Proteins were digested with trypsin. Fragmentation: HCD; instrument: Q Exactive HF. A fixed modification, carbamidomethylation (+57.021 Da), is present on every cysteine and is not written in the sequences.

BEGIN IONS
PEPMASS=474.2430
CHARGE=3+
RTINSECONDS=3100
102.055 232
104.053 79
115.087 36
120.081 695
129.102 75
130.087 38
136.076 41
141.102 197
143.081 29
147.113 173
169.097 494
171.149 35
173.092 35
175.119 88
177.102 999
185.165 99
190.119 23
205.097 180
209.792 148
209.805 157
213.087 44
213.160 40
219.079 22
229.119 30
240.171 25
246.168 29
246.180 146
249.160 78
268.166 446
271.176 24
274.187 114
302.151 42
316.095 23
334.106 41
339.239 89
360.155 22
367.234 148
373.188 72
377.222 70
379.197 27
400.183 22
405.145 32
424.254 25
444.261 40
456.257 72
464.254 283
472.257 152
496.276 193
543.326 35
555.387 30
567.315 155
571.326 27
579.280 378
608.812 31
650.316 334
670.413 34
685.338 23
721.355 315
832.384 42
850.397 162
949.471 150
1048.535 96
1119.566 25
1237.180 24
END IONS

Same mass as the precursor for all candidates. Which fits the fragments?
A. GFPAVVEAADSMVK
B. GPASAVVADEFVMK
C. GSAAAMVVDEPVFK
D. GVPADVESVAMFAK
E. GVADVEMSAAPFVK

Answer: A, GFPAVVEAADSMVK. b and y ions that find a matching peak: 17 for A, 2 for B, 1 for C, 1 for D and 2 for E.

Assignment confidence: almost certain, 99%
Fragment annotation: [(102.055, "imm(E)"), (104.053, "imm(M)"), (115.087, "AA-CO internal"), (120.081, "imm(F)"), (129.102, "y1-H2O"), (130.087, "y1-NH3"), (141.102, "PA-CO internal"), (143.081, "AA internal"), (147.113, "y1"), (169.097, "PA internal"), (177.102, "a2"), (205.097, "b2"), (219.079, "SM internal"), (229.119, "VE internal"), (246.180, "y2"), (268.166, "PAV internal"), (302.151, "b3"), (316.095, "DSM-H2O internal"), (334.106, "DSM internal"), (367.234, "PAVV internal"), (373.188, "b4"), (377.222, "y3"), (405.145, "ADSM internal"), (444.261, "a5"), (464.254, "y4"), (472.257, "b5"), (496.276, "PAVVE internal"), (543.326, "a6"), (567.315, "PAVVEA internal"), (571.326, "b6"), (579.280, "y5"), (608.812, "y12^2"), (650.316, "y6"), (721.355, "y7"), (832.384, "y8-H2O"), (850.397, "y8"), (949.471, "y9"), (1048.535, "y10"), (1119.566, "y11")]